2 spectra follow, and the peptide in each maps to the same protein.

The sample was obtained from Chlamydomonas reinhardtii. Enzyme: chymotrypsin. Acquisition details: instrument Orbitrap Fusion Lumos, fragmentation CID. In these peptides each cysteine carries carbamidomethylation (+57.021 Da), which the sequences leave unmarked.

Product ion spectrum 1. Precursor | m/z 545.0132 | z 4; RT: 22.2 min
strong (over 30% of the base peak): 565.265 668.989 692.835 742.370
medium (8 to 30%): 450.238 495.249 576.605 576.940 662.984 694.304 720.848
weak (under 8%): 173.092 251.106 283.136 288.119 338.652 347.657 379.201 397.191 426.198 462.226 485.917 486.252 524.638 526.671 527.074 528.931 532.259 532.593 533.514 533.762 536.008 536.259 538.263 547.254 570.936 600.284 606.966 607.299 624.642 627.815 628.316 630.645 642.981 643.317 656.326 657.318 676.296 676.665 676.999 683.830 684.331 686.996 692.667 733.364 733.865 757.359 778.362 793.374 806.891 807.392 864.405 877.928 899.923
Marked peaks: 251.106 y2 +TM, 379.201 y3 +K, 450.238 y4 +A, 565.265 y5 +D, 283.136 y5++, 694.304 y6 +E, 347.657 y6++, 793.374 y7 +V, 397.191 y7++, 606.966 y17+++, 630.645 y18+++ +A, 668.989 y19+++ +D, 692.667 y20+++ +A, 173.092 b2 +TA, 288.119 b3 +D, 628.316 b13++, 692.835 b14++ +E, 462.226 b14+++, 742.370 b15++ +V, 495.249 b15+++, 806.891 b16++ +E, 538.263 b16+++, 864.405 b17++ +D, 576.605 b17+++, 899.923 b18++ +A, 600.284 b18+++, 642.981 b19+++ +K, 676.665 b20+++ +T, 547.254 y5-H2O, 676.296 y6-H2O, 338.652 y6-H2O++, 683.830 b14-H2O++, 733.364 b15-H2O++, 576.940 b17+++ iso1, 607.299 y17+++ iso1, 643.317 b19+++ iso1, 676.999 b20+++ iso1, 684.331 b14-H2O++ iso1, 733.865 b15-H2O++ iso1, 807.392 b16++ iso1
Likeliest peptide: TADAAAACKRPAAEVEDAKTM
Probability: 0.99

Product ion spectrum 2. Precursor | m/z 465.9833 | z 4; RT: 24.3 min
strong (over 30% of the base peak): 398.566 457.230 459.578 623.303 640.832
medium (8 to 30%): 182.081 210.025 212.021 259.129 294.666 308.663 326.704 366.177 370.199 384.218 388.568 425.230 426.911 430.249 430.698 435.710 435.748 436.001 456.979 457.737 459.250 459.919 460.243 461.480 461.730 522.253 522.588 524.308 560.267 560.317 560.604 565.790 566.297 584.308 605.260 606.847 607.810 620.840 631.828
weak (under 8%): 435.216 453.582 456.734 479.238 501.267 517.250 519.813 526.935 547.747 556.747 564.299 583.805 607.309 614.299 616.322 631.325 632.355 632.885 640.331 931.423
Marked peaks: 182.081 y1 +Y, 524.308 y4 +IKT, 326.704 y5++ +K, 384.218 y6++ +N[Deamidated], 501.267 y8++ +AY, 565.790 y9++ +E, 623.303 y10++ +D, 517.250 b4, 259.129 b4++, 616.322 b5 +V, 308.663 b5++, 366.177 b6++ +D, 430.698 b7++ +E, 931.423 b8 +A, 547.747 b9++ +Y, 605.260 b10++ +N[Deamidated], 526.935 b13+++ +KIK, 614.299 y10-H2O++, 370.199 b3-H2O, 461.480 precursor-H2O++++, 461.730 precursor-NH3++++, 566.297 y9++ iso1
Likeliest peptide: HLHEVDEAYN[Deamidated]KIKTY
Probability: 0.99

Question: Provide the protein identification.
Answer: Fe-assimilating protein 1 (h43, Q9LD42).

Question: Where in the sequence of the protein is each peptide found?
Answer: HLHEVDEAYNKIKTY (137-151), TADAAAACKRPAAEVEDAKTM (262-282).

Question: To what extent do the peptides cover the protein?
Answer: Out of 362 residues, 36; that is 10%.